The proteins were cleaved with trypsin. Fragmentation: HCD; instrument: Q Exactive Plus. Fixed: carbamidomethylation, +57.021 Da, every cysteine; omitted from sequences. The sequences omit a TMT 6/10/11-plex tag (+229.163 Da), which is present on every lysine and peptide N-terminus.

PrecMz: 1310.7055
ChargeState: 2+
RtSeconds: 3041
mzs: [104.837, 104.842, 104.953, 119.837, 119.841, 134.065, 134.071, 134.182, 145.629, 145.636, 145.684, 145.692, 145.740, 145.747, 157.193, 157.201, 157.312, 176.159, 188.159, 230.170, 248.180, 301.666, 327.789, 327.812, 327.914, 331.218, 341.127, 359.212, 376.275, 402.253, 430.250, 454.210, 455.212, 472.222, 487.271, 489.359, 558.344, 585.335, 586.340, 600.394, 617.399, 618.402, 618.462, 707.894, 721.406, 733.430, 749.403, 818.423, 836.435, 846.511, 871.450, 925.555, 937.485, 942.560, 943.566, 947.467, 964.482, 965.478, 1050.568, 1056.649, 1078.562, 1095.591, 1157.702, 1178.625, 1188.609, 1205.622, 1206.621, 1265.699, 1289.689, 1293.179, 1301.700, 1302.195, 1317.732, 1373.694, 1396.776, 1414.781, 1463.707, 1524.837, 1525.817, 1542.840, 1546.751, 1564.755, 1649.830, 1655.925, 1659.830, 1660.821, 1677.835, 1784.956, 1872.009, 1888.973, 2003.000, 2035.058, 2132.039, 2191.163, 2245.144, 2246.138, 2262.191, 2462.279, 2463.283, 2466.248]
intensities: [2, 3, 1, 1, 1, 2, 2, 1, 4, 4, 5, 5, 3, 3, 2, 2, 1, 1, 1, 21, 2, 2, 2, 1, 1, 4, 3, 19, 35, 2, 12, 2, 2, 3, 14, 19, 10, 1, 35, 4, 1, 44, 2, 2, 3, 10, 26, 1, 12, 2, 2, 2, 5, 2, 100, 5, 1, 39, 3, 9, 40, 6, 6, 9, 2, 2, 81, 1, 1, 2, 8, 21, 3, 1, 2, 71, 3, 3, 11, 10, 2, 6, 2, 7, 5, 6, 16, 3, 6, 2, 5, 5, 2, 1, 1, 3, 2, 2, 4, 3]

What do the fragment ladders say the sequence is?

In neutral form, the 2+ precursor at m/z 1310.7055 has a mass of 2619.396 Da.

y ladder (C-terminus first), start = water + proton (19.018):
y1 376.275: +357.257 = K(+229.16)
y2 489.359: +113.084 = L/I
y3 618.402: +129.043 = E
y4 733.430: +115.028 = D
y5 846.511: +113.081 = L/I
y6 943.566: +97.055 = P
y7 1056.649: +113.083 = L/I
y8 1157.702: +101.053 = T
y9 1317.732: +160.030 = C(+57.02)
y10 1414.781: +97.049 = P
y11 1542.840: +128.059 = Q
y12 1655.925: +113.085 = L/I
y13 1784.956: +129.031 = E
y15 2035.058: +250.102 = maybe S + Y; order not shown
y ion 2191.163: +156.105 = maybe R, or G + V; order not shown
y ion 2262.191: +71.028 = A
The whole peptide (MH+) lies 358.21 above the last y ion, matching E with the terminal +229.16

From a start of one proton (1.007), the b ions read from the N-terminal end:
b1 359.212: +358.205 = E with the terminal +229.16
b2 430.250: +71.038 = A
b3 487.271: +57.021 = G
b4 586.340: +99.069 = V
b5 749.403: +163.063 = Y
b6 836.435: +87.032 = S
b7 965.478: +129.043 = E
b8 1078.562: +113.084 = L/I
b9 1206.621: +128.059 = Q
b11 1463.707: +257.086 = maybe C(+57.02) + P, or E + Q; order not shown
b12 1564.755: +101.048 = T
b13 1677.835: +113.080 = L/I
b ion 2003.000: +325.165 = an unread stretch
b ion 2132.039: +129.039 = E
Taking water and the last b ion from MH+ leaves 470.35 = maybe K(+229.16) + L/I; order not shown

This spectrum was matched to EAGVYSEIQPCTIPLDELK, which has a computed mass of 2619.387 Da. The steps do not tell L from I, so the letters chosen there are not shown by the ladders.

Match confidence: 99%
Peaks accounted for: 943.566 is y6; 1206.621 is b9; 1414.781 is y10; 618.402 is y3; 1078.562 is b8; 965.478 is b7; 586.340 is b4; 376.275 is y1; 749.403 is b5; 230.170 is tag ion; 1302.195 is p-17^2; 489.359 is y2; 359.212 is b1; 1677.835 is b13; 487.271 is b3; 836.435 is b6; 430.250 is b2; 1525.817 is y11-17; 733.430 is y4; 1542.840 is y11; 558.344 is a4; 1056.649 is y7; 1178.625 is a9; 1301.700 is p-18^2; 1655.925 is y12; 1872.009 is y14; 1564.755 is b12; 1157.702 is y8; 1660.821 is b13-17; 1659.830 is b13-18; 2035.058 is y15; 2003.000 is b16; 937.485 is a7; 947.467 is b7-18; 331.218 is a1; 600.394 is y3-18; 1317.732 is y9; 1463.707 is b11; 1784.956 is y13; 721.406 is a5; 1524.837 is y11-18; 1050.568 is a8; 472.222 is PCTI internal; 2246.138 is b18 iso1; 402.253 is a2; 1396.776 is y10-18; 455.212 is PLDE internal; 2262.191 is y18; 1649.830 is a13; 925.555 is y6-18; 1546.751 is b12-18; 1188.609 is b9-18; 707.894 is y10^2; 2132.039 is b17; 846.511 is y5; 818.423 is b6-18; 2245.144 is b18; 2191.163 is y17